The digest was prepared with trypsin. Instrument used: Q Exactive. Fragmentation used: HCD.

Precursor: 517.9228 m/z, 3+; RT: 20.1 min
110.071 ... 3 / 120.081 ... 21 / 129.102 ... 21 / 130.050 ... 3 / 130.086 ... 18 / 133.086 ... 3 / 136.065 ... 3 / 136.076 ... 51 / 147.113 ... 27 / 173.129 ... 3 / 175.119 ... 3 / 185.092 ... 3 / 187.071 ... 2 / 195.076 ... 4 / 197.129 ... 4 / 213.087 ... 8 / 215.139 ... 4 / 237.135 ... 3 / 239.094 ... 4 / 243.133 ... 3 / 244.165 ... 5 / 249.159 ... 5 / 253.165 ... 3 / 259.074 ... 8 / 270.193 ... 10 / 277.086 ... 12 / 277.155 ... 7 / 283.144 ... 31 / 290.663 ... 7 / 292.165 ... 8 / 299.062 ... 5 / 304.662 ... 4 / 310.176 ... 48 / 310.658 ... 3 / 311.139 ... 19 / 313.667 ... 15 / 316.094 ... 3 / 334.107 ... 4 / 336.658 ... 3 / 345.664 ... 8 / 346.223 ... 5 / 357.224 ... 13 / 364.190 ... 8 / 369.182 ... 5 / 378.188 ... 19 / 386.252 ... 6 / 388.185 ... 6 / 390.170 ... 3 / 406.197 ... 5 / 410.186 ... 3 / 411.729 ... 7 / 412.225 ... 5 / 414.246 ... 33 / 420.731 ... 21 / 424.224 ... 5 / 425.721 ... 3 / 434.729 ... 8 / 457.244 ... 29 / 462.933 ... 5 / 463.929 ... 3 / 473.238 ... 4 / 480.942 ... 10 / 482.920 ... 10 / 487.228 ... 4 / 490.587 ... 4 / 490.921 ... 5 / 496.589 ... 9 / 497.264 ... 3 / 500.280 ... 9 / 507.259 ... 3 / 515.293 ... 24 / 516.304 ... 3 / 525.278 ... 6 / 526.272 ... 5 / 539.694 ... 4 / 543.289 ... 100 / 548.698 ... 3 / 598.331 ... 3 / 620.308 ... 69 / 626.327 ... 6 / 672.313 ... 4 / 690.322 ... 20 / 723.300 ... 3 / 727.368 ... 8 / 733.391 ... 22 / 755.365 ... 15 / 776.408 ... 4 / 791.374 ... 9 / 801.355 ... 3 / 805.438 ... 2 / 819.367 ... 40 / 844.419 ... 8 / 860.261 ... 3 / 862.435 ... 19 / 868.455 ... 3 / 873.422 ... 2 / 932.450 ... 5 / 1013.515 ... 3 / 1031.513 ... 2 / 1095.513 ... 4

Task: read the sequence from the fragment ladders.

The precursor sits at m/z 517.9228 with charge 3+, so the neutral mass is 1550.747 Da.

y ladder, starting at 19.018 for water plus a proton, read from the C-terminus:
y1 147.113: +128.095 = K
y2 310.176: +163.063 = Y
y3 457.244: +147.068 = F
y4 620.308: +163.064 = Y
y5 733.391: +113.083 = L/I
y6 862.435: +129.044 = E
From the final y ion to the full peptide (MH+): 689.32 = an unread stretch

Starting from a proton (1.007), the b series reads from the N-terminus:
b2 270.193: +269.186 = a gap (could be L/I + R, in either order)
b3 357.224: +87.031 = S
b4 414.246: +57.022 = G
b5 543.289: +129.043 = E
b6 690.322: +147.033 = M(+15.99)
b7 819.367: +129.045 = E
b8 932.450: +113.083 = L/I
b9 1095.513: +163.063 = Y
Going from the last b ion to the whole peptide (MH+ minus water): 438.23 = an unread stretch

Result: [269.186 Da]SGEM(+15.99)ELYFYK, incomplete where a mass is shown. L = Leu or Ile.

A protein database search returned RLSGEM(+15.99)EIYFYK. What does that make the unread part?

The gap of 269.186 is RL, calculated 269.185.
The whole peptide comes to 1550.744 Da, against 1550.747 measured.

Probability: 99%
Peak labels: 120.081 (imm. F); 129.102 (y1-H2O+); 130.086 (y1-NH3+); 136.076 (imm. Y); 147.113 (y1+); 187.071 (int(GE)); 215.139 (int(EI-CO)); 243.133 (int(EI)); 249.159 (int(IY-CO)); 253.165 (b2-NH3+); 259.074 (int(EM(+15.99)-H2O)); 270.193 (b2+); 277.086 (int(EM(+15.99))); 277.155 (int(IY)); 283.144 (int(YF-CO)); 292.165 (y2-H2O+); 310.176 (y2+); 310.658 (y4++); 311.139 (int(YF)); 316.094 (int(GEM(+15.99)-H2O)); 334.107 (int(GEM(+15.99))); 336.658 (b6-H2O++); 345.664 (b6++); 357.224 (b3+); 386.252 (a4+); 388.185 (int(EIY-H2O)); 390.170 (int(M(+15.99)EI)); 406.197 (int(EIY)); 410.186 (b7++); 414.246 (b4+); 424.224 (int(IYF)); 457.244 (y3+); 496.589 (precursor-CH4SO+++); 515.293 (a5+); 525.278 (b5-H2O+); 543.289 (b5+); 620.308 (y4+); 626.327 (b6-CH4SO+); 672.313 (b6-H2O+); 690.322 (b6+); 733.391 (y5+); 755.365 (b7-CH4SO+); 791.374 (a7+); 801.355 (b7-H2O+); 819.367 (b7+); 844.419 (y6-H2O+); 862.435 (y6+); 868.455 (b8-CH4SO+); 932.450 (b8+); 1031.513 (b9-CH4SO+); 1095.513 (b9+)